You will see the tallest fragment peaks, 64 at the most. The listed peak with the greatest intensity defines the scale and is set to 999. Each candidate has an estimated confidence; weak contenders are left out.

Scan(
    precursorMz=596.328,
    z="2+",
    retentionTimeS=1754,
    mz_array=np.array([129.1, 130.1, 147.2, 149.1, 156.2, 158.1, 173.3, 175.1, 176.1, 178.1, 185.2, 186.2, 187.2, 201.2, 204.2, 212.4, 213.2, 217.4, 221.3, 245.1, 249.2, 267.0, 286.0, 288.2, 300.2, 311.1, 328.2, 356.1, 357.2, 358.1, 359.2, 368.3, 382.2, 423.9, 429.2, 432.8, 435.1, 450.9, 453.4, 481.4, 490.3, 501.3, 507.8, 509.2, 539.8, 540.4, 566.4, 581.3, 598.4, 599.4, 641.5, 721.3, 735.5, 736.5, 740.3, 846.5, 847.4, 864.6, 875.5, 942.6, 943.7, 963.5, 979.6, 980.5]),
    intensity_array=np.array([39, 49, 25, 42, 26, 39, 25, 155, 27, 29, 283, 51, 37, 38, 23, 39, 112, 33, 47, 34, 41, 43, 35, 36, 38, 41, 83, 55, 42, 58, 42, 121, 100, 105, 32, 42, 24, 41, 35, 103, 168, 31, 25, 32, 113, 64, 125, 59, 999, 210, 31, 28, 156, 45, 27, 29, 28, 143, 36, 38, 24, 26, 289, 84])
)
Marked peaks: y1 +R 175.1, y2 +L 288.2, y4 +NV 501.3, y5 +P 598.4, y6 +H 735.5, y6 2+ 368.3, y7 +E 864.6, y7 2+ 432.8, y8 +D 979.6, y8 2+ 490.3, y9 2+ +V 539.8, b2 +LV 213.2, b3 +D 328.2, y1-NH3 158.1, y7-H2O 846.5, y7-H2O 2+ 423.9, y8-H2O 2+ 481.4, a2 185.2, a5 566.4, y5 iso1 599.4, y6 iso1 736.5, y8 iso1 980.5
Peptide matches: {"LVDEHPNVLR": "firm, 99%"}
Modified residues: none
Chemical formula: C52H86N16O16
Theoretical neutral mass: 1190.6408 Da
Bond coverage: 8 of 9
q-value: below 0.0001
Protein: Transcriptional regulator, TetR family (MSMEI_0999, I7FAZ6)
Residues the ladder does not order: N7-V8

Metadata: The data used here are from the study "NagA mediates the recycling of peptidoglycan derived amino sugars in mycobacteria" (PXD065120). Sample species: Mycolicibacterium smegmatis. Conditions of this sample: material: whole cells; medium: Middlebrook 7H9; time: mid-exponential phase (OD600 0.8); genotype: wild type. For digestion, trypsin was used. Run on Orbitrap Fusion. Fragment tolerance: 0.5 m/z.